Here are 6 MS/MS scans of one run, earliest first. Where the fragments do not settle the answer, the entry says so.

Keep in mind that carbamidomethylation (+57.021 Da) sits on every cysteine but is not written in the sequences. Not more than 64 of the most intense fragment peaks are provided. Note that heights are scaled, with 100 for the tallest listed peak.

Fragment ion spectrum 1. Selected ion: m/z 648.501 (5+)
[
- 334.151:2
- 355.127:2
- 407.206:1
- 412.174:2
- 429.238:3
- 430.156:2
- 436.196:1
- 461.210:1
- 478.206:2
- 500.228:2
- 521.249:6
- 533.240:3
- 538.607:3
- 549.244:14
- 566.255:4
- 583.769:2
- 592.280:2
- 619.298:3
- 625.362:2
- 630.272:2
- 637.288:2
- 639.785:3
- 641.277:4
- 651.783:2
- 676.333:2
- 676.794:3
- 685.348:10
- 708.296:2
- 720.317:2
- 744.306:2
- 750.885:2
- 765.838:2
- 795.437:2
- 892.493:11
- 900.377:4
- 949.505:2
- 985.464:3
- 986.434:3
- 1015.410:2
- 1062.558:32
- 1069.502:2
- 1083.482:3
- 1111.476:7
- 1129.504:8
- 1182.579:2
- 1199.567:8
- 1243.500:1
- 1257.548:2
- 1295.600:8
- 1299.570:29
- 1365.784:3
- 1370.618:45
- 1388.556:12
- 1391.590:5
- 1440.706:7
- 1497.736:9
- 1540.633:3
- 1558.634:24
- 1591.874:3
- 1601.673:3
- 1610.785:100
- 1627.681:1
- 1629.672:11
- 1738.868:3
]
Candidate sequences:
1. DGSP[Oxidation]GGKGDRGENGSP[Oxidation]GAP[Oxidation]GAP[Oxidation]GHP[Oxidation]GPP[Oxidation]GPVGPAGK (confidence 0.40)
Peak annotations:
[
- 334.151:2 b11(3+)
- 355.127:2 b4-H2O
- 407.206:1 ?
- 412.174:2 ?
- 429.238:3 y5
- 430.156:2 b5
- 436.196:1 ?
- 461.210:1 ?
- 478.206:2 P[Oxidation]GHP[Oxidation]G internal
- 500.228:2 ?
- 521.249:6 ?
- 533.240:3 ?
- 538.607:3 ?
- 549.244:14 P[Oxidation]GAP[Oxidation]GH internal
- 566.255:4 ?
- 583.769:2 ?
- 592.280:2 ?
- 619.298:3 ?
- 625.362:2 y7
- 630.272:2 ?
- 637.288:2 ?
- 639.785:3 ?
- 641.277:4 ?
- 651.783:2 ?
- 676.333:2 ?
- 676.794:3 ?
- 685.348:10 y15(2+)
- 708.296:2 ?
- 720.317:2 ?
- 744.306:2 ?
- 750.885:2 ?
- 765.838:2 ?
- 795.437:2 y9
- 892.493:11 y10
- 900.377:4 ?
- 949.505:2 y11
- 985.464:3 ?
- 986.434:3 ?
- 1015.410:2 ?
- 1062.558:32 y12
- 1069.502:2 ?
- 1083.482:3 ?
- 1111.476:7 b12-H2O
- 1129.504:8 b12
- 1182.579:2 y13-NH3
- 1199.567:8 ?
- 1243.500:1 ?
- 1257.548:2 ?
- 1295.600:8 ?
- 1299.570:29 ?
- 1365.784:3 ?
- 1370.618:45 ?
- 1388.556:12 ?
- 1391.590:5 ?
- 1440.706:7 y16
- 1497.736:9 y17
- 1540.633:3 b17-NH3
- 1558.634:24 ?
- 1591.874:3 ?
- 1601.673:3 ?
- 1610.785:100 y18
- 1627.681:1 ?
- 1629.672:11 ?
- 1738.868:3 y20
]

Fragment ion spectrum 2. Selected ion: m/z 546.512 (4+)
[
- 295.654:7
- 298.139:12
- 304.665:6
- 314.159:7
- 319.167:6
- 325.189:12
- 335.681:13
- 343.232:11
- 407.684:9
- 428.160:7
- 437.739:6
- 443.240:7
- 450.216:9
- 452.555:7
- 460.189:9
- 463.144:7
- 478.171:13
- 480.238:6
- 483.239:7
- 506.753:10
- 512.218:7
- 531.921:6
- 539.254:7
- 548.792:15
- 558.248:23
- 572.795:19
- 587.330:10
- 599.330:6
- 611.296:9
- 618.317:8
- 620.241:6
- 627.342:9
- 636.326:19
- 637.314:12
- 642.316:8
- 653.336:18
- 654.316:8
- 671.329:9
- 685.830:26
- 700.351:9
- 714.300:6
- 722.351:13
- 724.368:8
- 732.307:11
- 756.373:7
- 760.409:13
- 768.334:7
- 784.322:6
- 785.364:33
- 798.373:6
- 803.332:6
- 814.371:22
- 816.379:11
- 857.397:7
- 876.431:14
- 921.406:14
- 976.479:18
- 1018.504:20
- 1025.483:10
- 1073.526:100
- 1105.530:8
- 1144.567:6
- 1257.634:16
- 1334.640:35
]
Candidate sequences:
1. NLRE[Dehydrated]GTCPEAPTDECKPVK (confidence 0.55)
2. NLREGT[Dehydrated]CPEAPTDECKPVK (confidence 0.30)
Same sequence; the site is what is uncertain.
Source protein: Serotransferrin (TF, P02787)
Peak annotations for the first candidate:
[
- 295.654:7 ?
- 298.139:12 PEA internal
- 304.665:6 ?
- 314.159:7 ?
- 319.167:6 ?
- 325.189:12 ?
- 335.681:13 ?
- 343.232:11 y3
- 407.684:9 ?
- 428.160:7 ?
- 437.739:6 ?
- 443.240:7 ?
- 450.216:9 ?
- 452.555:7 ?
- 460.189:9 ?
- 463.144:7 ?
- 478.171:13 ?
- 480.238:6 y8-NH3(2+)
- 483.239:7 ?
- 506.753:10 ?
- 512.218:7 ?
- 531.921:6 ?
- 539.254:7 ?
- 548.792:15 ?
- 558.248:23 ?
- 572.795:19 y10(2+)
- 587.330:10 ?
- 599.330:6 ?
- 611.296:9 ?
- 618.317:8 ?
- 620.241:6 ?
- 627.342:9 ?
- 636.326:19 ?
- 637.314:12 y11(2+)
- 642.316:8 ?
- 653.336:18 b6
- 654.316:8 ?
- 671.329:9 ?
- 685.830:26 y12(2+)
- 700.351:9 ?
- 714.300:6 ?
- 722.351:13 ?
- 724.368:8 ?
- 732.307:11 ?
- 756.373:7 ?
- 760.409:13 y6
- 768.334:7 b14-NH3(2+)
- 784.322:6 ?
- 785.364:33 ?
- 798.373:6 ?
- 803.332:6 ?
- 814.371:22 ?
- 816.379:11 y14(2+)
- 857.397:7 ?
- 876.431:14 ?
- 921.406:14 ?
- 976.479:18 y8
- 1018.504:20 ?
- 1025.483:10 ?
- 1073.526:100 y9
- 1105.530:8 ?
- 1144.567:6 y10
- 1257.634:16 ?
- 1334.640:35 ?
]

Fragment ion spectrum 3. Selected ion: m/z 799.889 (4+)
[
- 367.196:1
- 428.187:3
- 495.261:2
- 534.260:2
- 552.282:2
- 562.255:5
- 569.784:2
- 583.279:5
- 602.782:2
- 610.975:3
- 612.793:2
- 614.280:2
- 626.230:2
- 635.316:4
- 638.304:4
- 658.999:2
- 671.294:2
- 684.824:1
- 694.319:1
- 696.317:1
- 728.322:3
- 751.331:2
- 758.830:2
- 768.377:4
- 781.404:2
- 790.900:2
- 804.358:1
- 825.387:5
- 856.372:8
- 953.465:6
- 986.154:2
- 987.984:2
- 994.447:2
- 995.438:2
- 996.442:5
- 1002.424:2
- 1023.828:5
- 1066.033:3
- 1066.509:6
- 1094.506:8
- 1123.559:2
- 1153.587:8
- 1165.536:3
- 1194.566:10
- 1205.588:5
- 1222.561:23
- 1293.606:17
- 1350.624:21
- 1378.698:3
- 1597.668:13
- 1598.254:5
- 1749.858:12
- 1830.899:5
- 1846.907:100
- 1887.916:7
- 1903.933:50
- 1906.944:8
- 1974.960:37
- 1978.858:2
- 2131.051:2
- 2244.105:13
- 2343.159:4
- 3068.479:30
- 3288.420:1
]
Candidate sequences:
1. GAP[Oxidation]GEKGEGGPP[Oxidation]GVAGPP[Oxidation]GGSGPAGP[Oxidation]P[Oxidation]GPQGVKGER (confidence 0.15)
2. GAP[Oxidation]GEKGEGGPP[Oxidation]GVAGPP[Oxidation]GGSGPAGPP[Oxidation]GP[Oxidation]QGVKGER (confidence 0.15)
Same sequence; the site is what is uncertain.
Peak annotations for the first candidate:
[
- 367.196:1 PP[Oxidation]GV internal
- 428.187:3 ?
- 495.261:2 ?
- 534.260:2 ?
- 552.282:2 P[Oxidation]GPQGV internal
- 562.255:5 b13(2+)
- 569.784:2 ?
- 583.279:5 ?
- 602.782:2 b14-H2O(2+)
- 610.975:3 ?
- 612.793:2 ?
- 614.280:2 P[Oxidation]GEKGE internal
- 626.230:2 ?
- 635.316:4 y21(3+)
- 638.304:4 b15-H2O(2+)
- 658.999:2 y22(3+)
- 671.294:2 ?
- 684.824:1 ?
- 694.319:1 ?
- 696.317:1 ?
- 728.322:3 ?
- 751.331:2 ?
- 758.830:2 ?
- 768.377:4 ?
- 781.404:2 y17-H2O(2+)
- 790.900:2 ?
- 804.358:1 ?
- 825.387:5 ?
- 856.372:8 b10
- 953.465:6 ?
- 986.154:2 ?
- 987.984:2 y22(2+)
- 994.447:2 ?
- 995.438:2 ?
- 996.442:5 ?
- 1002.424:2 ?
- 1023.828:5 ?
- 1066.033:3 y24(2+)
- 1066.509:6 ?
- 1094.506:8 ?
- 1123.559:2 ?
- 1153.587:8 y11
- 1165.536:3 ?
- 1194.566:10 ?
- 1205.588:5 ?
- 1222.561:23 b14
- 1293.606:17 b15
- 1350.624:21 b16
- 1378.698:3 y14
- 1597.668:13 ?
- 1598.254:5 ?
- 1749.858:12 y19
- 1830.899:5 ?
- 1846.907:100 y20
- 1887.916:7 ?
- 1903.933:50 y21
- 1906.944:8 ?
- 1974.960:37 y22
- 1978.858:2 ?
- 2131.051:2 y24
- 2244.105:13 y25
- 2343.159:4 ?
- 3068.479:30 y34
- 3288.420:1 ?
]

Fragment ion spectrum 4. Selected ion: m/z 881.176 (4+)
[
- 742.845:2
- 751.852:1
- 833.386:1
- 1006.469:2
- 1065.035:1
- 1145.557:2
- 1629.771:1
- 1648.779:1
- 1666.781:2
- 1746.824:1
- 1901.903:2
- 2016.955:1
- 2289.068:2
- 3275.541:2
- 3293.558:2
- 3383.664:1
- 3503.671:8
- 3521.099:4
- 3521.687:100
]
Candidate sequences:
1. NLNEKDYELLCLDGTRKPVEEYAN[Deamidated]CHLAR (confidence 0.15)
2. N[Deamidated]LNEKDYELLCLDGTRKPVEEYANCHLAR (confidence 0.10)
3. NLN[Deamidated]EKDYELLCLDGTRKPVEEYANCHLAR (confidence 0.10)
Same sequence; the site is what is uncertain.
Peak annotations for the first candidate:
[
- 742.845:2 ?
- 751.852:1 ?
- 833.386:1 ?
- 1006.469:2 ?
- 1065.035:1 ?
- 1145.557:2 y19(2+)
- 1629.771:1 b27-H2O(2+)
- 1648.779:1 ?
- 1666.781:2 ?
- 1746.824:1 ?
- 1901.903:2 y16
- 2016.955:1 y17
- 2289.068:2 ?
- 3275.541:2 ?
- 3293.558:2 ?
- 3383.664:1 ?
- 3503.671:8 ?
- 3521.099:4 ?
- 3521.687:100 precursor
]

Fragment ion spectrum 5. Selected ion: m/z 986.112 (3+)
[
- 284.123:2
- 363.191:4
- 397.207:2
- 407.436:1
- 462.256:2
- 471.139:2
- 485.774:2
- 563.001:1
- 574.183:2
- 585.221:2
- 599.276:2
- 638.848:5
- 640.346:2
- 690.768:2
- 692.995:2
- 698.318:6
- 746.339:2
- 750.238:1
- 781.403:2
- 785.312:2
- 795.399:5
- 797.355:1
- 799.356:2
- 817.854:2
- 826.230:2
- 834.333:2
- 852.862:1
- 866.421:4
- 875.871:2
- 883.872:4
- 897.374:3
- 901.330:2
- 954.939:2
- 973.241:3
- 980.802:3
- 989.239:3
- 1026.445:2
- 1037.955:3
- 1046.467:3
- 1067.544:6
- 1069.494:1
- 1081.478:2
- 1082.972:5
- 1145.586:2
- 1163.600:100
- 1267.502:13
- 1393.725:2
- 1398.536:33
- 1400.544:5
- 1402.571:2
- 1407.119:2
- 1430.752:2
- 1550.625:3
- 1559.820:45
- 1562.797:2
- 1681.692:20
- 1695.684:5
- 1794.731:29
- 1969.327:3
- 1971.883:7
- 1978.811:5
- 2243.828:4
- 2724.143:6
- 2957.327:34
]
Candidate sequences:
1. SHCIAEVEND[Dehydrated]EMPADLPSLAADFVESK (confidence 0.10)
2. SHCIAEVE[Dehydrated]NDEMPADLPSLAADFVESK (confidence 0.10)
3. SHCIAEVENDE[Dehydrated]MPADLPSLAADFVESK (confidence 0.10)
Same sequence; the site is what is uncertain.
Peak annotations for the first candidate:
[
- 284.123:2 PAD internal
- 363.191:4 y3
- 397.207:2 PADL internal
- 407.436:1 ?
- 462.256:2 y4
- 471.139:2 ?
- 485.774:2 ?
- 563.001:1 ?
- 574.183:2 ?
- 585.221:2 ?
- 599.276:2 ?
- 638.848:5 y12(2+)
- 640.346:2 ?
- 690.768:2 b12-NH3(2+)
- 692.995:2 ?
- 698.318:6 ?
- 746.339:2 ?
- 750.238:1 ?
- 781.403:2 ?
- 785.312:2 ?
- 795.399:5 y7
- 797.355:1 b7
- 799.356:2 ?
- 817.854:2 ?
- 826.230:2 ?
- 834.333:2 ?
- 852.862:1 ?
- 866.421:4 y8
- 875.871:2 ?
- 883.872:4 ?
- 897.374:3 b16(2+)
- 901.330:2 ?
- 954.939:2 ?
- 973.241:3 ?
- 980.802:3 ?
- 989.239:3 ?
- 1026.445:2 ?
- 1037.955:3 ?
- 1046.467:3 ?
- 1067.544:6 ?
- 1069.494:1 ?
- 1081.478:2 b20(2+)
- 1082.972:5 ?
- 1145.586:2 y11-H2O
- 1163.600:100 y11
- 1267.502:13 ?
- 1393.725:2 ?
- 1398.536:33 ?
- 1400.544:5 ?
- 1402.571:2 ?
- 1407.119:2 ?
- 1430.752:2 ?
- 1550.625:3 ?
- 1559.820:45 y15
- 1562.797:2 ?
- 1681.692:20 ?
- 1695.684:5 ?
- 1794.731:29 ?
- 1969.327:3 ?
- 1971.883:7 ?
- 1978.811:5 ?
- 2243.828:4 ?
- 2724.143:6 ?
- 2957.327:34 ?
]

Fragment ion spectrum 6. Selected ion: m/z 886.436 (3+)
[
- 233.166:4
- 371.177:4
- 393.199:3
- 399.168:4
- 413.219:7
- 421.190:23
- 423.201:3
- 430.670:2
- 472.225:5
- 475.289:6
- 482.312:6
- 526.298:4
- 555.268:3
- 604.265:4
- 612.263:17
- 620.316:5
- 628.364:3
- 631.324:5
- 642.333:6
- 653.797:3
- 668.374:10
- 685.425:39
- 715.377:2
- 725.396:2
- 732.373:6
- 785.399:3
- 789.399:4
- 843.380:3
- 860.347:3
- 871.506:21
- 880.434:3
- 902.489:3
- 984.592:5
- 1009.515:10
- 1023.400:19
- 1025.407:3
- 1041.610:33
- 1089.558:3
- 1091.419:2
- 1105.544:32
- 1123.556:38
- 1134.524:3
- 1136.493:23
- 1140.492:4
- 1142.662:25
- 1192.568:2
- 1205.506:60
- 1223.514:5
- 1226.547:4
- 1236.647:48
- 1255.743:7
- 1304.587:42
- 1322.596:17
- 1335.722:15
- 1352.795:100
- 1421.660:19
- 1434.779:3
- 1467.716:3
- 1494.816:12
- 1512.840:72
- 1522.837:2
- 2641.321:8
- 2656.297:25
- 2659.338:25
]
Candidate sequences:
1. RMPCAEDYLSVVLNQ[Ammonia-loss]LCVLHEK (confidence 0.40)
2. RMPCAEDYLSVVLN[Ammonia-loss]QLCVLHEK (confidence 0.30)
Same sequence; the site is what is uncertain.
Peak annotations for the first candidate:
[
- 233.166:4 ?
- 371.177:4 ?
- 393.199:3 y6(2+)
- 399.168:4 ?
- 413.219:7 y3
- 421.190:23 ?
- 423.201:3 ?
- 430.670:2 b7(2+)
- 472.225:5 ?
- 475.289:6 ?
- 482.312:6 ?
- 526.298:4 y4
- 555.268:3 ?
- 604.265:4 ?
- 612.263:17 b10(2+)
- 620.316:5 ?
- 628.364:3 ?
- 631.324:5 ?
- 642.333:6 ?
- 653.797:3 ?
- 668.374:10 ?
- 685.425:39 ?
- 715.377:2 ?
- 725.396:2 ?
- 732.373:6 ?
- 785.399:3 y6
- 789.399:4 ?
- 843.380:3 ?
- 860.347:3 b7
- 871.506:21 ?
- 880.434:3 precursor-H2O(3+)
- 902.489:3 ?
- 984.592:5 ?
- 1009.515:10 y8
- 1023.400:19 b8
- 1025.407:3 ?
- 1041.610:33 ?
- 1089.558:3 ?
- 1091.419:2 ?
- 1105.544:32 y9-H2O
- 1123.556:38 y9
- 1134.524:3 ?
- 1136.493:23 b9
- 1140.492:4 ?
- 1142.662:25 ?
- 1192.568:2 ?
- 1205.506:60 b10-H2O
- 1223.514:5 b10
- 1226.547:4 ?
- 1236.647:48 y10
- 1255.743:7 ?
- 1304.587:42 b11-H2O
- 1322.596:17 b11
- 1335.722:15 y11
- 1352.795:100 ?
- 1421.660:19 b12
- 1434.779:3 y12
- 1467.716:3 ?
- 1494.816:12 ?
- 1512.840:72 ?
- 1522.837:2 ?
- 2641.321:8 ?
- 2656.297:25 ?
- 2659.338:25 ?
]

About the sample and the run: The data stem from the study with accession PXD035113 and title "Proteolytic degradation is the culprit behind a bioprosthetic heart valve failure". Origin (species): Homo sapiens. The peptides result from digestion with trypsin. What were the spectra measured on? maXis.